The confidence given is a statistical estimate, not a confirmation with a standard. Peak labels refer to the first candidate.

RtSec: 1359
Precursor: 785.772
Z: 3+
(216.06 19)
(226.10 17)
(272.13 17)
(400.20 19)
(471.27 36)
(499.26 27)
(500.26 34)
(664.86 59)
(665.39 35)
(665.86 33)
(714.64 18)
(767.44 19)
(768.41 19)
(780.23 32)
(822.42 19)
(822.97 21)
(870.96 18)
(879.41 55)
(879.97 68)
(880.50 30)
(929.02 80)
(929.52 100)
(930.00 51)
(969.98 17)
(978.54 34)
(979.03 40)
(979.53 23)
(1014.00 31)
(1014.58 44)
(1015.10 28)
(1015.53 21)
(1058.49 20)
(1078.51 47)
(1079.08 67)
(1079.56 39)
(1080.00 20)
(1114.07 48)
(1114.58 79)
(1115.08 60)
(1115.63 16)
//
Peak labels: 400.20 (b(4)), 499.26 (b(5)), 500.26 (y(8)(2+)), 664.86 (y(11)(2+)), 714.64 (y(6)), 822.42 (y(14)(2+)), 870.96 (y(15)-17(2+) or y(15)-18(2+)), 879.97 (y(15)(2+)), 929.02 (y(16)(2+)), 979.03 (y(17)(2+)), 1014.00 (y(18)(2+)), 1079.08 (y(19)(2+)), 1114.58 (y(20)(2+))
Best match: KAEAVVNTVDISEREKVAQLR, probability 0.99
Chemical formula: C100H175N31O34
Intensity explained: 38%
Cleavages seen: 10 of 20
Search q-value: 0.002
Protein match: pre-rRNA 2'-O-ribose RNA methyltransferase FTSJ3 (FTSJ3, Q8IY81)
Position in protein: 763-783
Organism: Homo sapiens
Precursor neutral mass: 2354.294 Da
Residues the ladder does not order: T8-D10, I11-E13, R14-E15, K16-R21

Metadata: Organism of origin: Homo sapiens. Streptavidin-agarose affinity purification of biotinylated proteins from one 15 cm dish; on-bead tryptic digestion; LC-MS/MS on LTQ Orbitrap with 45 or 60 min gradients; MaxQuant analysis. Experimental condition: strain: HEK293A; material: cells; genotype: co-transfected NTD-RRP1B and CTD-PP1g split TurboID; treatment: biotin labeling; time: 4 h biotin labeling; extract: streptavidin affinity purification, on-bead digestion. Protease used: trypsin. The mass spectrometer used was LTQ Orbitrap, with HCD as the fragmentation method. Fragment masses are of low resolution, good to about 0.5 m/z.